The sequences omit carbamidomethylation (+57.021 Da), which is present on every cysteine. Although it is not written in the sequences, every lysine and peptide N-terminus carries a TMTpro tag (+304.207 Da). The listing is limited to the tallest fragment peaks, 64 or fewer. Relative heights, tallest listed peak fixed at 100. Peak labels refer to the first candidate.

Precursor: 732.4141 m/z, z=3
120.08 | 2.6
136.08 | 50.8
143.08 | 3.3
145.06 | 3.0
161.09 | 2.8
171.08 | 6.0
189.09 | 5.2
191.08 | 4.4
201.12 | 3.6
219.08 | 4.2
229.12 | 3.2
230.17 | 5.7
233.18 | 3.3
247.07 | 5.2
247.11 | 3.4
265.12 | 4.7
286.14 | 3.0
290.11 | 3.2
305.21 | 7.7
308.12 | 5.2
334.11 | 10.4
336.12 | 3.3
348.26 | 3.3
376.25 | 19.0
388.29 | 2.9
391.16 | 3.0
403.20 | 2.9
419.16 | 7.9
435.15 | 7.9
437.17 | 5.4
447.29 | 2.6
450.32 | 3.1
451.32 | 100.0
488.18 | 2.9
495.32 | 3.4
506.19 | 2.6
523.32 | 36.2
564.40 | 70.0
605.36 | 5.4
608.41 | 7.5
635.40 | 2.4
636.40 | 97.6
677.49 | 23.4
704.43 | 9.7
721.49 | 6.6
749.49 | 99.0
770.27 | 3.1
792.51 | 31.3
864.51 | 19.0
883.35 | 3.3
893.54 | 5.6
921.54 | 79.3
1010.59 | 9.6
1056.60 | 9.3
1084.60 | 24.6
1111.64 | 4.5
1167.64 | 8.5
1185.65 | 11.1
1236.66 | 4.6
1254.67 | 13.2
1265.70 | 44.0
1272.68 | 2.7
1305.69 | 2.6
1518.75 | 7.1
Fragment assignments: 451.32 -> y1 +K, 564.40 -> y2 +L, 677.49 -> y3 +L, 792.51 -> y4 +D, 1010.59 -> y6 +SM, 1111.64 -> y7 +T, 376.25 -> b1 +A, 523.32 -> b2 +F, 636.40 -> b3 +L, 749.49 -> b4 +I, 864.51 -> b5 +N[+0.9840], 921.54 -> b6 +G, 1084.60 -> b7 +Y, 1185.65 -> b8 +T, 1272.68 -> b9 +S, 1518.75 -> b11 +MD, 1167.64 -> b8-H2O, 1254.67 -> b9-H2O, 348.26 -> a1, 495.32 -> a2, 608.41 -> a3, 721.49 -> a4, 893.54 -> a6, 1056.60 -> a7, 161.09 -> internal TS-CO, 171.08 -> internal TS-H2O, 189.09 -> internal TS, 191.08 -> internal SM-CO, 201.12 -> internal IN[+0.9840]-CO, 219.08 -> internal SM, 229.12 -> internal IN[+0.9840], 247.07 -> internal MD, 247.11 -> internal YT-H2O, 265.12 -> internal YT, 286.14 -> internal IN[+0.9840]G, 334.11 -> internal SMD, 336.12 -> internal N[+0.9840]GY, 435.15 -> internal TSMD, 437.17 -> internal N[+0.9840]GYT, 120.08 -> immonium F, 136.08 -> immonium Y, 305.21 -> cleaved tag
Match: AFLIN[+0.9840]GYTSMDLLK
Certainty: 0.99
Alternative assignments: none
Modified residues: deamidation on N5 | Molecular formula: C89[13C]14H165N17[15N]4O28S | Precursor mass error: -0.0 ppm | Neutral mass: 2194.220 Da | Residues whose order the peaks leave open: none

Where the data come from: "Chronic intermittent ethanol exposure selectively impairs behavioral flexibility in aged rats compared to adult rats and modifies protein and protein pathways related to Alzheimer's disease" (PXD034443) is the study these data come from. Organism: Rattus norvegicus. Sample details: material: hippocampus; time: aged (70 weeks old at start); tmt mix: ethanol gavage and water gavage rats; fraction: 12. Cleavage enzyme: trypsin. Acquisition instrument: Q Exactive HF.